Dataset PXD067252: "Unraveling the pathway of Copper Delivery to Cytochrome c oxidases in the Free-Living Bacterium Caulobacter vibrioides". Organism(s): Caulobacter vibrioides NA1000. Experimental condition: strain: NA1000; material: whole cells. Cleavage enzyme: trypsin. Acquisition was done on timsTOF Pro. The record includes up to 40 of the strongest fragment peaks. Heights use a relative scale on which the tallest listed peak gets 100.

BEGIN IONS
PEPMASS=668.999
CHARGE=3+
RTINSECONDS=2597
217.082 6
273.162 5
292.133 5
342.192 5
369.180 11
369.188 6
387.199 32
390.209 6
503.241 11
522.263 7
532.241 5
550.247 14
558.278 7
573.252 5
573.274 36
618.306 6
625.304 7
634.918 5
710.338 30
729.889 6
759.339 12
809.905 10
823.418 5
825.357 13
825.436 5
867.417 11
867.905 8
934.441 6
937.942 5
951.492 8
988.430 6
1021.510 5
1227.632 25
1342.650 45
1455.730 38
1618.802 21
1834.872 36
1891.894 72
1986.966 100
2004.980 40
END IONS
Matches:
#1 LGTDYLDLYQLHWPDR	99%
Mods: none
Formula: C93H133N23O27
Intensity explained: 67%
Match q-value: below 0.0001
Protein: Tas protein (CCNA_03777, A0A0H3CEA3)
Residues: 126-141
Taxon: Caulobacter vibrioides
Order not fixed by the main ion series: D4-Y5, L8-Y9, P14-R16
Fragment ions: [(217.08, "int(TD)"), (369.18, "b_4-H2O"), (369.19, "y_3-H2O"), (387.20, "y_3"), (532.24, "b_5-H2O"), (550.25, "b_5"), (573.27, "y_4"), (710.34, "y_5"), (809.91, "b_13^2"), (823.42, "y_6"), (867.42, "y_13^2"), (934.44, "y_7-NH3"), (937.94, "y_15-NH3^2"), (951.49, "y_7"), (1227.63, "y_9"), (1342.65, "y_10"), (1455.73, "y_11"), (1618.80, "b_13"), (1834.87, "y_14"), (1891.89, "y_15"), (2004.98, "precursor")]